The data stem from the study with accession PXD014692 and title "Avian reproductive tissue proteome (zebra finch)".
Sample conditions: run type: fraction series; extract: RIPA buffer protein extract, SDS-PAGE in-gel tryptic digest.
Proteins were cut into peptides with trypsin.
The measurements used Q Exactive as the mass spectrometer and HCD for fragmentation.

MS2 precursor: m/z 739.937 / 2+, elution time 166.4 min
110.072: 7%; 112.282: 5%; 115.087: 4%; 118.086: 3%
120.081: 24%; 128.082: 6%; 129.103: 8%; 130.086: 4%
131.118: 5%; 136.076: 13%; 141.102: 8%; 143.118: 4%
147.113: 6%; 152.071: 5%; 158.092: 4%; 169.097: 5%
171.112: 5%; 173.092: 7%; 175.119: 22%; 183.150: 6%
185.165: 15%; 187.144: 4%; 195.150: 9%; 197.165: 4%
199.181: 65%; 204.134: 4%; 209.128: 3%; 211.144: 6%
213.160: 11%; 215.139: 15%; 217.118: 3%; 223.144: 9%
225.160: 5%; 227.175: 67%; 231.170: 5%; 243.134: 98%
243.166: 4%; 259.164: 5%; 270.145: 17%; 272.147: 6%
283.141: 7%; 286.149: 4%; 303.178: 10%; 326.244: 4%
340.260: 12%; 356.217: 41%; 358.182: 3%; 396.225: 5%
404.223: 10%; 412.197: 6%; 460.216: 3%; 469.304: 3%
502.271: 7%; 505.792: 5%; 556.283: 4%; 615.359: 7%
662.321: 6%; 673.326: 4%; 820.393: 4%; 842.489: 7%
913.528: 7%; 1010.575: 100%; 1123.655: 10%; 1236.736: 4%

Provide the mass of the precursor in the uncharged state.
Mass (neutral) 1477.859 Da, computed as (m/z − 1.00728) × 2.

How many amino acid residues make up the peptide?
13 residues in total.

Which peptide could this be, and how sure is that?
LEILPANLIQAQR
Probability: 0.99

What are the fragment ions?
141.102 -> int. PA-CO, 158.092 -> y1-NH3, 169.097 -> int. PA, 175.119 -> y1, 183.150 -> int. LP-CO, 199.181 -> int. IL-CO, 211.144 -> int. LP, 215.139 -> a2, 227.175 -> int. IL, 243.134 -> b2, 283.141 -> int. PAN, 286.149 -> y2-NH3, 303.178 -> y2, 356.217 -> b3, 396.225 -> int. LPAN, 469.304 -> b4, 502.271 -> y4, 505.792 -> y9 2+, 615.359 -> y5, 842.489 -> y7, 913.528 -> y8, 1010.575 -> y9, 1123.655 -> y10, 1236.736 -> y11

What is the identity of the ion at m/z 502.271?
That peak, m/z 502.271, is y4: the last 4 residues (QAQR), charge 1+.

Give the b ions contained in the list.
b2, b3 and b4.

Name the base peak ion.
The m/z 1010.575 peak is y9, meaning the last 9 residues (PANLIQAQR), charge 1+.

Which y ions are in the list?
y1, y2, y4, y5, y7, y8, y9, y10 and y11.